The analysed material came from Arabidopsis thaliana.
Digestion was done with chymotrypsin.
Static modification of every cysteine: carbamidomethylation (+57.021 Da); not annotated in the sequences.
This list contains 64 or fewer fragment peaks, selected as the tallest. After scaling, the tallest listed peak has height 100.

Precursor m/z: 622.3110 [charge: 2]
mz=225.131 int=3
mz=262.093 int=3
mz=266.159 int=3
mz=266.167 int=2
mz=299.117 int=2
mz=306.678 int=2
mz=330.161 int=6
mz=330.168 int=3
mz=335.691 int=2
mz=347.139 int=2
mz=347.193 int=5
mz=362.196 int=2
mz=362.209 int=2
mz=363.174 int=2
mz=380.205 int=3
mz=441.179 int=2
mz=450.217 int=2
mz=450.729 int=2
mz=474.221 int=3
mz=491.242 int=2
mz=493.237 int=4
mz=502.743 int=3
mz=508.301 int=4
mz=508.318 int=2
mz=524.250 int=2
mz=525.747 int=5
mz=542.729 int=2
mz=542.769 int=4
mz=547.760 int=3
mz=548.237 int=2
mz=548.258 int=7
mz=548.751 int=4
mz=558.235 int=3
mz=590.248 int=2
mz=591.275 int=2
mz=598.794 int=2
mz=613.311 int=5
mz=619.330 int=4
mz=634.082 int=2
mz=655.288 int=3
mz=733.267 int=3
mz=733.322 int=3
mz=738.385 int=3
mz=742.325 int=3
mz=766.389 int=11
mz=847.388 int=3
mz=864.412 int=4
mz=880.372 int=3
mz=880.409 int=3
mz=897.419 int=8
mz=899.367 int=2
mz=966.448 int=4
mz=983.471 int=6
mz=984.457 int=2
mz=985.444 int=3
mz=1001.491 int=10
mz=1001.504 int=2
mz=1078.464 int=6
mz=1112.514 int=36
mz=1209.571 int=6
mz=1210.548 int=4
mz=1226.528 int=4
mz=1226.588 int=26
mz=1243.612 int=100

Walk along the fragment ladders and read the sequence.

The precursor ion (m/z 622.3110, charge 2+) has a neutral mass of 1242.607 Da.

y series read C-terminus first; origin at water plus a proton (19.018):
y 347.193: +328.175 = a gap, not read here
y 864.412: +517.219 = a gap, not read here
y 1001.491: +137.079 = H
Taking the last y ion from MH+ leaves 242.12 = maybe E + L/I, or K + N; order not shown

The b series is read from the N-terminus and starts from a proton (1.007):
b 380.205: +379.198 = a gap, not read here
b 508.301: +128.096 = K
b 766.389: +258.088 = a mass that would fit E + E
b 897.419: +131.030 = M
b 984.457: +87.038 = S
b 1112.514: +128.057 = Q
Final b -> MH+ less water: 113.09 = L/I

Together the steps give [gap 242.12]HK[gap 258.088]MSQL, with each open stretch written as its mass. Each L may be isoleucine.

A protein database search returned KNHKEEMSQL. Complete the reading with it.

242.12: KN, 242.138 by calculation
258.088: EE, 258.085 by calculation
Calculated mass 1242.603 Da; observed 1242.607 Da.

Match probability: 0.99
Fragment matches: 225.13 [b2-H2O], 330.17 [y3-NH3], 347.14 [int(MSQ)], 347.19 [y3], 362.20 [b3-H2O], 363.17 [b3-NH3], 380.21 [b3], 508.30 [b4], 524.25 [int(HKEE)], 547.76 [b9-H2O^2], 548.26 [b9-NH3^2], 590.25 [y5-NH3], 613.31 [parent-H2O^2], 619.33 [b5-H2O], 766.39 [b6], 847.39 [y7-NH3], 864.41 [y7], 880.41 [b7-NH3], 897.42 [b7], 966.45 [b8-H2O], 983.47 [y8-H2O], 984.46 [b8], 1001.49 [y8], 1112.51 [b9], 1243.61 [parent]